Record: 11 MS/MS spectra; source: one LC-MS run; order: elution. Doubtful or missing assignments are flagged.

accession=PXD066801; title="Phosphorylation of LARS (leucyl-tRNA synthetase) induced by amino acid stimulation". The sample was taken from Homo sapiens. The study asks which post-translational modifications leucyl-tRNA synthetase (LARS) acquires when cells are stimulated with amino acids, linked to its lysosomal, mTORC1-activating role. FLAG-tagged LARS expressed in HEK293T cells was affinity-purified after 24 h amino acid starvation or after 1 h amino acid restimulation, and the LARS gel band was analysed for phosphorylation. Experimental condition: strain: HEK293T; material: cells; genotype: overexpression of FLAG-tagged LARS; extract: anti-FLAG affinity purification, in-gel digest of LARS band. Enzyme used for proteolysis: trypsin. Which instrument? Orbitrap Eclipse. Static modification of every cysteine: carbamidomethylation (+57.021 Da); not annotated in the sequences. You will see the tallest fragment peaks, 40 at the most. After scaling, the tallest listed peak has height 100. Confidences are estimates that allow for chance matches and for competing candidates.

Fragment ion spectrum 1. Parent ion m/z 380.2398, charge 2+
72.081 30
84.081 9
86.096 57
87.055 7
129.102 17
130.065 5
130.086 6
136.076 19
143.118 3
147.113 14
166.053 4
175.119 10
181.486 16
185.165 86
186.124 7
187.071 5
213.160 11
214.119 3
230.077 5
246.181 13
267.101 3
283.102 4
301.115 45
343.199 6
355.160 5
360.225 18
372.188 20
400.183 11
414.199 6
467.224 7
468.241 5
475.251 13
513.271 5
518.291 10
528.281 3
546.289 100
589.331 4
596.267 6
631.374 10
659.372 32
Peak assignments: {"imm(V)": 72.081, "imm(K-NH3)": 84.081, "imm(N)": 87.055, "y1-H2O": 129.102, "y1-NH3": 130.086, "y1": 147.113, "y2": 246.181, "y3-NH3": 343.199, "y3": 360.225, "y6": 631.374}
Interpretation: KATVNVK, 0.70; alternatively IKASNVK, 0.25
More than one sequence is compatible with the scan.

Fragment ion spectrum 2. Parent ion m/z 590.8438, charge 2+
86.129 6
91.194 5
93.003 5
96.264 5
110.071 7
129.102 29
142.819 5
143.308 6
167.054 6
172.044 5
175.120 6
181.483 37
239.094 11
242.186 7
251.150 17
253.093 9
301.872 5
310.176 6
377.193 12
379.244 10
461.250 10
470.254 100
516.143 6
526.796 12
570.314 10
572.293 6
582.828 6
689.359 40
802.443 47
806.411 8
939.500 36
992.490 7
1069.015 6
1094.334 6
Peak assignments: {"imm(H)": 110.071, "y1": 175.120, "b2": 242.186, "IH internal": 251.150, "b3": 379.244, "y8-H2O 2+": 461.250, "y8 2+": 470.254, "y9 2+": 526.796, "y6": 689.359, "y7": 802.443, "y8": 939.500}
Interpretation: KIHLTENGIR, 0.99
Explained intensity: 59%

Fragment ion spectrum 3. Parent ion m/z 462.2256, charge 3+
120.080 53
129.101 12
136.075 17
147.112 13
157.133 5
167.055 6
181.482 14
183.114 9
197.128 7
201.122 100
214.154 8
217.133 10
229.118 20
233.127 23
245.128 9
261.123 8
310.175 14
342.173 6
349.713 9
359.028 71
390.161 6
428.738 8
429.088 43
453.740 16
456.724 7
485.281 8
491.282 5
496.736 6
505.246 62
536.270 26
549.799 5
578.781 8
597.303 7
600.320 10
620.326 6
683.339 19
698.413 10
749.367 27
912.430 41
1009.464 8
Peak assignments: {"imm(F)": 120.080, "y1-H2O": 129.101, "imm(Y)": 136.075, "y1": 147.112, "a2": 201.122, "FP-CO internal": 217.133, "b2": 229.118, "PY-CO internal": 233.127, "FP internal": 245.128, "PY internal": 261.123, "y7 2+": 456.724, "y4": 491.282, "y8-NH3 2+": 496.736, "y8 2+": 505.246, "y9 2+": 578.781, "y5": 620.326, "y6": 749.367, "y7": 912.430}
Interpretation: DLFPYEESKEK, 0.99
Explained intensity: 58%

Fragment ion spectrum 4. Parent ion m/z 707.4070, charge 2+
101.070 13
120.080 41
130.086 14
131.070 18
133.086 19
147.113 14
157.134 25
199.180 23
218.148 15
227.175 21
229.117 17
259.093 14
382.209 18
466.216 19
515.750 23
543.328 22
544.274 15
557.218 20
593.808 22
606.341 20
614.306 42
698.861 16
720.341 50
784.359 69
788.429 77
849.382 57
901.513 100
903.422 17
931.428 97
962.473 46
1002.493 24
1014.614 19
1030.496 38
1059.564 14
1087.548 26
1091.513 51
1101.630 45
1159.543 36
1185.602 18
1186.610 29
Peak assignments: {"imm(Q)": 101.070, "imm(F)": 120.080, "y1-NH3": 130.086, "y1": 147.113, "b4-H2O": 382.209, "y8": 1014.614, "y9": 1101.630}
Interpretation: IQASFRGHITRK, 0.90
Explained intensity: 13%
Likely also present: EGRPSGEAFVELESEEEVK/3 at m/z 707.67, with y6 720.341, b8 784.359, y7 849.382, b9 931.428, y8 962.473, b10 1030.496, y9 1091.513, b11 1159.543

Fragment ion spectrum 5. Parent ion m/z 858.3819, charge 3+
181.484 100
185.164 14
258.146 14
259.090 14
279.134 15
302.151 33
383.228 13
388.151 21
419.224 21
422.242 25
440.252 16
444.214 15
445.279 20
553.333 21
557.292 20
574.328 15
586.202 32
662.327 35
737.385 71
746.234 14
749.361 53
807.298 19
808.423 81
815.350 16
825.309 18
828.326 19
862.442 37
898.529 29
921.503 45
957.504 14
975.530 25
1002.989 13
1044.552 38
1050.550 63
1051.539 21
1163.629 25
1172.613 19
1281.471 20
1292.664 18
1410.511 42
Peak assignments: {"b2": 259.090, "b3-H2O": 388.151, "y4": 445.279, "y5-NH3": 557.292, "y5": 574.328, "PDDEE internal": 586.202, "y6": 737.385, "b7-H2O": 807.298, "y7": 808.423, "b7": 825.309, "y8": 921.503, "y9": 1050.550, "y10": 1163.629, "b11": 1281.471, "y11": 1292.664, "b12": 1410.511}
Interpretation: EEFASTCPDDEEIELAYEQVAK, 0.90
Explained intensity: 46%

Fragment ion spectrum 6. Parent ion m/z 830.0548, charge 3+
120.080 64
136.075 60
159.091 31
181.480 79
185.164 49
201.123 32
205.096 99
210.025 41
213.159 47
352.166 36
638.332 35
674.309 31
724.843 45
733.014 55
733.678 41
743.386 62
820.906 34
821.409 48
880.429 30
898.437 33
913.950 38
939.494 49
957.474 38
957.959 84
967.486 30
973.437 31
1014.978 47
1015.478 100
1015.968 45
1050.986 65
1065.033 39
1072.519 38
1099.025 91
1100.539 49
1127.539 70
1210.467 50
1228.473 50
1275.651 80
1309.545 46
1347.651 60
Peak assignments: {"imm(F)": 120.080, "imm(W)": 159.091, "b2": 205.096, "y18 3+": 733.014, "y6": 743.386, "y13 2+": 820.906, "y13 2+ isotope": 821.409, "y14 2+": 913.950, "y15 2+": 957.474, "y16 2+": 1014.978, "y16 2+ isotope": 1015.478, "y9": 1072.519, "y18 2+": 1099.025}
Interpretation: FGSPADSWWRPEPTMPPTSWR, 0.90
Explained intensity: 36%

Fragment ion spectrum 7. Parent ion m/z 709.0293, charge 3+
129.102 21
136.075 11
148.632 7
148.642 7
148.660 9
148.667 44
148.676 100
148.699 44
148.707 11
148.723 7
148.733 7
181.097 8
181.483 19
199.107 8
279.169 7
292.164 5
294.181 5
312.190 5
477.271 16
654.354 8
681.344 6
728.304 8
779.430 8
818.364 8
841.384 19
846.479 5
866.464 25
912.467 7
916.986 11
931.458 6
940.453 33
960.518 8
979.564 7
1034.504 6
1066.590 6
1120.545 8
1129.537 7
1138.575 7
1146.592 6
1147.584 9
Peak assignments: {"y1-H2O": 129.102, "imm(Y)": 136.075, "y3 2+": 199.107, "y2-H2O": 292.164, "y13 2+": 654.354, "y7": 779.430, "b7": 818.364, "y8": 866.464, "b8": 931.458, "y9": 979.564, "y10": 1066.590}
Interpretation: ELM[Oxidation]GEEILGASLSAPLTSYK, 0.90
Explained intensity: 20%

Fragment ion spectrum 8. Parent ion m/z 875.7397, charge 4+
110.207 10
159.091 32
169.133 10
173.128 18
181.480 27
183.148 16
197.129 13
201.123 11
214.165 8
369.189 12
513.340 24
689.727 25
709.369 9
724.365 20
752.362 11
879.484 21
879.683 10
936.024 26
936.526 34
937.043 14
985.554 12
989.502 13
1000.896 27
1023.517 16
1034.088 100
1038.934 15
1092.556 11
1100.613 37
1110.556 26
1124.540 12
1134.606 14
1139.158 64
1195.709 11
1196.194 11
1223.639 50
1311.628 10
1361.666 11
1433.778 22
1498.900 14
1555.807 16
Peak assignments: {"imm(W)": 159.091, "PV-CO internal": 169.133, "a2": 173.128, "PV internal": 197.129, "b2": 201.123, "b3-H2O": 369.189, "y5": 513.340, "y18 3+": 689.727, "y15 2+": 879.484, "y16 2+": 936.024, "y16 2+ isotope": 936.526, "y17 2+": 985.554, "y27 3+": 1000.896, "y18 2+": 1034.088, "b10-H2O": 1092.556, "y29 3+": 1100.613, "b10": 1110.556, "y20 2+": 1139.158, "y21 2+": 1195.709, "b11": 1223.639, "b13": 1433.778}
Interpretation: VTWLAETTHALPIPVICVTYEHLITKPVLGK, 0.90
Explained intensity: 69%

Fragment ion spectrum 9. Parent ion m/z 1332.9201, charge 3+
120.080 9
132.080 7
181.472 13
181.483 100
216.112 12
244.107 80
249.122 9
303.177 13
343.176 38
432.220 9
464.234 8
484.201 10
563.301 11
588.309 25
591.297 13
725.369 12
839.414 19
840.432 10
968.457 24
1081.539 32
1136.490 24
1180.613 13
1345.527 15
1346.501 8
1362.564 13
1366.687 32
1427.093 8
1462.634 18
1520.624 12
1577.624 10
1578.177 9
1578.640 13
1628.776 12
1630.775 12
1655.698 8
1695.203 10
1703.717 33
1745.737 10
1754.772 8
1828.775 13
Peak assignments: {"imm(F)": 120.080, "a2": 216.112, "b2": 244.107, "FT internal": 249.122, "y2": 303.177, "b3": 343.176, "y3": 432.220, "PGVDD internal": 484.201, "a5": 563.301, "y5": 588.309, "b5": 591.297, "y6": 725.369, "y7": 839.414, "y8": 968.457, "y9": 1081.539, "y10": 1180.613, "y11": 1366.687, "y13": 1628.776, "y30-NH3 2+": 1695.203, "y30 2+": 1703.717, "y31-NH3 2+": 1745.737}
Interpretation: GWVFTPGVDDAESECGLDNFGDFDWVIENHGVEQR, 0.90
Explained intensity: 58%

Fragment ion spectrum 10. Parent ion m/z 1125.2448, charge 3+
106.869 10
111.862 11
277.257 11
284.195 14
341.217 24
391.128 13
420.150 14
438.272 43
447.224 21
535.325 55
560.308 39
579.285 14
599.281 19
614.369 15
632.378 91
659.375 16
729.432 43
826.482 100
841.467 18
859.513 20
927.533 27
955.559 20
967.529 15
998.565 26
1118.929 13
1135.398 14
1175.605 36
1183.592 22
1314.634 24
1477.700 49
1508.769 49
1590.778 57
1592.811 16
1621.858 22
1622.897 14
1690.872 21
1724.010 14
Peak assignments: {"LLG internal": 284.195, "y3": 341.217, "GSMD internal": 391.128, "y4": 438.272, "b4": 447.224, "y5": 535.325, "b5": 560.308, "y6": 632.378, "y7": 729.432, "y8": 826.482, "y9": 927.533, "y10": 998.565}
Interpretation: IMTTLSVLLGVDLGSMDEEEEIATPPPPPPPK, 0.90
Explained intensity: 48%

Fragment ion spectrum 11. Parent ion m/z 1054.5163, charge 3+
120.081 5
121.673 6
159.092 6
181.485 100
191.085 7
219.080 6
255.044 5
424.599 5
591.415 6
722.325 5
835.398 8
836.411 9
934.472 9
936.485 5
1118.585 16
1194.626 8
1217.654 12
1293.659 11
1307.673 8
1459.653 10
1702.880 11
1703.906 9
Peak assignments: {"imm(F)": 120.081, "imm(W)": 159.092, "a2": 191.085, "b2": 219.080, "y5": 722.325, "y6": 835.398, "y7": 934.472, "y9": 1118.585, "y10": 1217.654, "b13": 1459.653, "y15": 1702.880}
Interpretation: M[Oxidation]ANLMGIEFHGELPSTEAVALVLEEMWK, 0.60; alternatively MANLM[Oxidation]GIEFHGELPSTEAVALVLEEMWK, 0.30
The doubt is over which residue is modified.